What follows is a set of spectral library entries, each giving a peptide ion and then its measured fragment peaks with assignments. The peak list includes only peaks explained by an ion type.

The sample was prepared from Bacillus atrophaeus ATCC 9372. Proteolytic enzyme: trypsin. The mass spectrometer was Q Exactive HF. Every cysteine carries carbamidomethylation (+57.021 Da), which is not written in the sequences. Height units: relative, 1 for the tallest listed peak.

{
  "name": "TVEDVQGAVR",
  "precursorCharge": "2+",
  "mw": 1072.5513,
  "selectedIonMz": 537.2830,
  "msms": {"84.045": [0.04, "E-H2O immonium"],"101.071": [0.06, "Q immonium"],"112.087": [0.02, "R-NH3 immonium"],"173.128": [1.00, "a2"],"175.118": [0.06, "y1"],"183.112": [0.03, "b2-H2O"],"201.123": [0.30, "b2"],"229.118": [0.03, "VE internal"],"274.187": [0.02, "y2"],"330.165": [0.02, "b3"],"402.245": [0.14, "y4"],"445.191": [0.05, "b4"],"513.280": [0.03, "y5-NH3"],"530.302": [0.20, "y5"],"629.372": [0.20, "y6"],"744.400": [0.18, "y7"],"855.430": [0.06, "y8-H2O"],"873.442": [0.56, "y8"]}
}
Confidence: 99%

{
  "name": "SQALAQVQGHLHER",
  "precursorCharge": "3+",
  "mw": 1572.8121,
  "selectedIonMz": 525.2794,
  "msms": {"157.133": [0.37, "AL-CO internal"],"175.121": [0.20, "y1"],"185.128": [0.39, "AL internal"],"200.103": [0.26, "QA internal"],"216.097": [1.00, "b2"],"287.134": [0.53, "b3"],"552.291": [0.26, "y9++"],"587.808": [0.51, "y10++"],"644.348": [0.35, "y11++"],"679.862": [0.28, "y12++"],"680.371": [0.36, "b7-H2O"],"748.386": [0.72, "y6"],"876.440": [0.52, "y7"],"975.504": [0.58, "y8"]}
}
Confidence: 99%

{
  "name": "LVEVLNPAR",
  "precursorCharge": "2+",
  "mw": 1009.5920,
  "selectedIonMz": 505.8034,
  "msms": {"70.066": [0.30, "P immonium"],"72.081": [0.43, "V immonium"],"84.045": [0.13, "E-H2O immonium"],"86.097": [1.00, "L/I immonium"],"102.055": [0.10, "E immonium"],"175.119": [0.11, "y1"],"185.165": [0.69, "a2"],"213.158": [0.30, "b2"],"343.207": [0.14, "y3"],"457.254": [0.11, "y4"],"570.336": [0.23, "y5"],"669.403": [0.12, "y6"],"798.443": [0.57, "y7"]}
}
Confidence: 99%